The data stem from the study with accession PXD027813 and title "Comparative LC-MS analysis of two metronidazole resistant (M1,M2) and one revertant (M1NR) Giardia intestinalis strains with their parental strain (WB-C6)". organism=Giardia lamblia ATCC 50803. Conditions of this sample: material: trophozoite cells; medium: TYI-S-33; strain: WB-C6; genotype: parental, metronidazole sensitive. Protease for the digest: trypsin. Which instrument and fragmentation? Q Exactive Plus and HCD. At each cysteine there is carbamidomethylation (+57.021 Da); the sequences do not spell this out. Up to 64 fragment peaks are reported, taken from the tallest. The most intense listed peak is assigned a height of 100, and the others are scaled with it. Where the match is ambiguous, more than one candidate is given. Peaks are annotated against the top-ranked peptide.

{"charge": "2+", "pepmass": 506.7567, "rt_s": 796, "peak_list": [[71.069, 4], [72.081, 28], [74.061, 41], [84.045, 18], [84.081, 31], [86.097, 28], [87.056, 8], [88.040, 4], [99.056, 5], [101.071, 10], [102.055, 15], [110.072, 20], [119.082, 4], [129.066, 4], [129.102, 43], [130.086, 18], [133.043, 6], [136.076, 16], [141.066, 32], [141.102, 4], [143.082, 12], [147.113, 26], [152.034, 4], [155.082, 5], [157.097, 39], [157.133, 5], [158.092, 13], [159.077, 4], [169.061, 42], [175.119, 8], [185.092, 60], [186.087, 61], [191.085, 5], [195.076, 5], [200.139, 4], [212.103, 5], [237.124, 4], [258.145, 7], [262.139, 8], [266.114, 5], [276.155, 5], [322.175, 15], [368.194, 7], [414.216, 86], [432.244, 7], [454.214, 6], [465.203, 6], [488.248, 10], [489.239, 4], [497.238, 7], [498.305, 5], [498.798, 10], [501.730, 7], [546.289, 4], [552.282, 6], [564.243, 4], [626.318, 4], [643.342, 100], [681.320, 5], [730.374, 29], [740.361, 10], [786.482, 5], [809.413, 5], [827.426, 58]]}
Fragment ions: 147.113 (y1 +K), 276.155 (y2 +E), 432.244 (y4 +GV), 546.289 (y5 +N), 643.342 (y6 +P), 322.175 (y6²⁺), 730.374 (y7 +S), 827.426 (y8 +P), 414.216 (y8²⁺), 186.087 (b2 +AN), 129.102 (y1-H2O), 130.086 (y1-NH3), 258.145 (y2-H2O), 626.318 (y6-NH3), 809.413 (y8-H2O), 169.061 (b2-NH3), 266.114 (b3-NH3), 564.243 (b6-NH3), 158.092 (a2), 157.097 (internal GV), 185.092 (internal PS), 212.103 (internal NP), 368.194 (internal PNGV), 497.238 (internal PNGVE), 72.081 (imm V), 84.045 (imm E-H2O), 84.081 (imm K-NH3), 87.056 (imm N), 102.055 (imm E)
Sequences that fit:
* ANPSPNGVEK | 0.99
Modifications: none
Molecular formula: C42H69N13O16
Calculated mass: 1011.4985 Da
Error: +0.3 ppm
Cleavages seen: 7 of 9
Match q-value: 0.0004
From protein: serine--tRNA ligase (GL50803_00101501, A8B2X0)
Taxon: Giardia intestinalis
Precursor neutral mass: 1011.499 Da